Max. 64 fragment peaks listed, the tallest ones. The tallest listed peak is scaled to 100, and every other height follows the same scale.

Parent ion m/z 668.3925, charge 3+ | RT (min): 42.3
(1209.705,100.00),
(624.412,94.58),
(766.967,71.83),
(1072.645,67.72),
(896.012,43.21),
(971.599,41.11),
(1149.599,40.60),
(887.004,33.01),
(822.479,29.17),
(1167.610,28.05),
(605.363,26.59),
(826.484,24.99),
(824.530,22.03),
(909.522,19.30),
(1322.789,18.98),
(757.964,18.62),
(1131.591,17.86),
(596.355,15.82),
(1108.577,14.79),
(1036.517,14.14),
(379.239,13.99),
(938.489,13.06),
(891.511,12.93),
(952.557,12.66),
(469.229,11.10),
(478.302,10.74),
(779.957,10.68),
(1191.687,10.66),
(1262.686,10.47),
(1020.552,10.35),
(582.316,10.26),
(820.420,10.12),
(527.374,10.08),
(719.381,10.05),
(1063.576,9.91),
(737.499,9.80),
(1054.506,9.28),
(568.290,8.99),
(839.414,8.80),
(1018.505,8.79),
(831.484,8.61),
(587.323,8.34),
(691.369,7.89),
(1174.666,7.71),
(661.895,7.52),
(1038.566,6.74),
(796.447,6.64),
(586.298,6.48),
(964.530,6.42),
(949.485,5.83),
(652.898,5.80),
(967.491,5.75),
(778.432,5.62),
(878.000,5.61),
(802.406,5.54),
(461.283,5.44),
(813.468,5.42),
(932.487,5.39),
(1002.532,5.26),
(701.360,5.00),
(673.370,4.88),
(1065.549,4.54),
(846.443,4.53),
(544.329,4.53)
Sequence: VIEEPLIHTFSLPPALVK, very high, 99%
Calculated monoisotopic mass: 2002.1503 Da | Error: +2.7 ppm | Measured neutral mass: 2002.156 Da
Assigned peaks: 624.412 [y6] | 737.499 [y7] | 824.530 [y8] | 971.599 [y9] | 1072.645 [y10] | 1209.705 [y11] | 1322.789 [y12] | 661.895 [y12^2] | 766.967 [y14^2] | 831.484 [y15^2] | 896.012 [y16^2] | 952.557 [y17^2] | 1191.687 [y11-H2O] | 596.355 [y11-H2O^2] | 652.898 [y12-H2O^2] | 757.964 [y14-H2O^2] | 822.479 [y15-H2O^2] | 887.004 [y16-H2O^2] | 778.432 [b14-H2O^2] | 469.229 [int. IEEP] | 478.302 [int. PPALV]

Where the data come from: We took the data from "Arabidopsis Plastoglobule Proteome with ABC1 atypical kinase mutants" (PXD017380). This sample is of Arabidopsis thaliana origin. Sample conditions: strain: Col-0; time: 2.5 weeks growth; medium: soil, 16 hour photoperiod. Protease used: trypsin. Spectrometer: Q Exactive.